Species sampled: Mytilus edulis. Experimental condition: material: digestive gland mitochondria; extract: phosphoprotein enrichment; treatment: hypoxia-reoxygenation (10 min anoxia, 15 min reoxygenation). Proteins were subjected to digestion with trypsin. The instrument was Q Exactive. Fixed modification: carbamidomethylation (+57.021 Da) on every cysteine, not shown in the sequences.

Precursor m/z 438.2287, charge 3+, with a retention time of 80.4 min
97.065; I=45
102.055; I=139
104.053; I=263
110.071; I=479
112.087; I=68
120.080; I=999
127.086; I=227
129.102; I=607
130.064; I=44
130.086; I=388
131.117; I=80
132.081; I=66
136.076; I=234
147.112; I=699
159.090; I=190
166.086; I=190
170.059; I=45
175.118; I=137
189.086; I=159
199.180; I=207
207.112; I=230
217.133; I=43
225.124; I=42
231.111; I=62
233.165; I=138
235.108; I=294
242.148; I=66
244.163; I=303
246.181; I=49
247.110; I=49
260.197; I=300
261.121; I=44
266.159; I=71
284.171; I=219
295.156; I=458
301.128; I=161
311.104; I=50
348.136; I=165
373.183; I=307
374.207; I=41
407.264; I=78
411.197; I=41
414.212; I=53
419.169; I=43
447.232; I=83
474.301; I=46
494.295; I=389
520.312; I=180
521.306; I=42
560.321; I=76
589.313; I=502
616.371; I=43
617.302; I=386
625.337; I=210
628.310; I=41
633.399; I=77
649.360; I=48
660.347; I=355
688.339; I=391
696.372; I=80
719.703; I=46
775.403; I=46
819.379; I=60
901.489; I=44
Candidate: SERPFAMSFIK
Confidence in the match: high
Precursor error: -0.2 ppm
Share of listed intensity explained: 55%
Backbone bonds with an ion: 7 of 10
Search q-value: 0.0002
Protein: DOCK1 (MEDL_5182, A0A8S3Q4U3)
Residues: 540-550
Taxon: Mytilus edulis
Stretches of unproven order: S1-R3, P4-F5
Explained peaks:
97.065; I=45 <unknown>
102.055; I=139 <immonium E>
104.053; I=263 <immonium M>
110.071; I=479 <unknown>
112.087; I=68 <immonium R-NH3>
120.080; I=999 <immonium F>
127.086; I=227 <unknown>
129.102; I=607 <y1-H2O>
130.064; I=44 <unknown>
130.086; I=388 <y1-NH3>
131.117; I=80 <unknown>
132.081; I=66 <unknown>
136.076; I=234 <unknown>
147.112; I=699 <y1>
159.090; I=190 <unknown>
166.086; I=190 <unknown>
170.059; I=45 <unknown>
175.118; I=137 <unknown>
189.086; I=159 <a2>
199.180; I=207 <unknown>
207.112; I=230 <int SF-CO>
217.133; I=43 <unknown>
225.124; I=42 <unknown>
231.111; I=62 <unknown>
233.165; I=138 <unknown>
235.108; I=294 <int SF>
242.148; I=66 <unknown>
244.163; I=303 <unknown>
246.181; I=49 <unknown>
247.110; I=49 <unknown>
260.197; I=300 <y2>
261.121; I=44 <unknown>
266.159; I=71 <unknown>
284.171; I=219 <unknown>
295.156; I=458 <unknown>
301.128; I=161 <unknown>
311.104; I=50 <unknown>
348.136; I=165 <unknown>
373.183; I=307 <b3>
374.207; I=41 <unknown>
407.264; I=78 <y3>
411.197; I=41 <unknown>
414.212; I=53 <unknown>
419.169; I=43 <unknown>
447.232; I=83 <unknown>
474.301; I=46 <unknown>
494.295; I=389 <y4>
520.312; I=180 <unknown>
521.306; I=42 <unknown>
560.321; I=76 <unknown>
589.313; I=502 <unknown>
616.371; I=43 <unknown>
617.302; I=386 <b5>
625.337; I=210 <y5>
628.310; I=41 <unknown>
633.399; I=77 <unknown>
649.360; I=48 <unknown>
660.347; I=355 <a6>
688.339; I=391 <b6>
696.372; I=80 <y6>
719.703; I=46 <unknown>
775.403; I=46 <unknown>
819.379; I=60 <b7>
901.489; I=44 <unknown>